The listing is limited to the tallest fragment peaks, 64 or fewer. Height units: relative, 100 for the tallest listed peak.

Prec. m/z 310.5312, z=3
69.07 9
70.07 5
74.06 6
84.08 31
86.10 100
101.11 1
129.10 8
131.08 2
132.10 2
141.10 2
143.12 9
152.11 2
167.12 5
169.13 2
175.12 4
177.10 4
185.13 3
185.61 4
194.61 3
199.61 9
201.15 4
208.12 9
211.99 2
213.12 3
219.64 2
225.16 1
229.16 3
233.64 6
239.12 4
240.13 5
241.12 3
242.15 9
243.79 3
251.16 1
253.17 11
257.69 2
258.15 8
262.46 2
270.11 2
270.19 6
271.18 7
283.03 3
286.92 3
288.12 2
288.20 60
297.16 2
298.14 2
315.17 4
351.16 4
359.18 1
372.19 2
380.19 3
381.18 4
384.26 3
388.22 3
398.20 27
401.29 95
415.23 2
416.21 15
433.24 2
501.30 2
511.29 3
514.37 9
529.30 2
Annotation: {"132.10": "y(1)", "288.20": "y(2)", "401.29": "y(3)", "201.15": "y(3)++", "514.37": "y(4)", "257.69": "y(4)++", "258.15": "b(2)", "315.17": "b(3)", "416.21": "b(4)", "529.30": "b(5)", "270.19": "y(2)-H2O", "271.18": "y(2)-NH3", "384.26": "y(3)-NH3", "240.13": "b(2)-H2O", "241.12": "b(2)-NH3", "297.16": "b(3)-H2O", "298.14": "b(3)-NH3", "398.20": "b(4)-H2O", "199.61": "b(4)-H2O++", "511.29": "b(5)-H2O", "388.22": "a(4)", "501.30": "a(5)", "74.06": "Imm-T", "84.08": "Imm-K-NH3", "86.10": "Imm-L/I", "101.11": "Imm-K"}
Peptide call: EKGTLIRI
Estimated probability: 70%
Could also be: KEGTIIRL (confidence 20%)
Different peptides fit this precursor.
Measured neutral mass: 928.572 Da

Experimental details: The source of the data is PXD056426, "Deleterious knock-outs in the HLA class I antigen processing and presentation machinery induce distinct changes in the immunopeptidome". The biological source of the sample is Homo sapiens. Sample conditions: strain: HAP1; material: cultured cells; extract: HLA class I immunopeptides (W6/32 immunoprecipitation). Digestion enzyme: none used. The instrument in this experiment was Q Exactive HF; ions were fragmented by HCD.